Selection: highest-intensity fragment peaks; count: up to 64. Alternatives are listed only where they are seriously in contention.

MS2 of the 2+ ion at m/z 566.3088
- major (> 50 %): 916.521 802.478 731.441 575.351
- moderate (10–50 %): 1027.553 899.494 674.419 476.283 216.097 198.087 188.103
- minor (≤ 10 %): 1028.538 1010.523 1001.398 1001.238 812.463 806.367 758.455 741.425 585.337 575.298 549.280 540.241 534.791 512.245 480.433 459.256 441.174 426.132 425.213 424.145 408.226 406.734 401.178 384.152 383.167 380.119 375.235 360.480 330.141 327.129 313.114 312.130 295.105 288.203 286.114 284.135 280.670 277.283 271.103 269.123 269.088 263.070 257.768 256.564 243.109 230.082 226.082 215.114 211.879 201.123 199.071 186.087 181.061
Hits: {"NTNAGVVTSIR": 0.99}
Modified residues: none; Formula: C46H82N16O17; Precursor mass error: -1.2 ppm; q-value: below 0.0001; Source protein: Outer membrane efflux protein, putative (CT0758, Q8KED1); Position in protein: 171-181; Protein's organism: Chlorobaculum tepidum; Precursor neutral mass: 1130.603 Da; Stretches of unproven order: N1-T2, I10-R11
Matched peaks: 288.20 y2, 375.24 y3, 476.28 y4, 575.35 y5, 674.42 y6, 731.44 y7, 802.48 y8, 916.52 y9, 216.10 b2, 330.14 b3, 401.18 b4, 459.26 y4-NH3, 899.49 y9-NH3, 198.09 b2-H2O, 199.07 b2-NH3, 312.13 b3-H2O, 313.11 b3-NH3, 383.17 b4-H2O, 384.15 b4-NH3, 441.17 b5-NH3, 540.24 b6-NH3, 188.10 a2, 186.09 internal NA, 201.12 internal VT, 243.11 internal NAG

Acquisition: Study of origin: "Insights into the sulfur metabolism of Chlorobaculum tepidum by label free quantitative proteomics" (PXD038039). Origin (species): Chlorobaculum tepidum TLS. Experimental condition: material: whole cell lysate; time: 20 hours post incubation. Protease used: trypsin. Tandem mass spectra were obtained by HCD.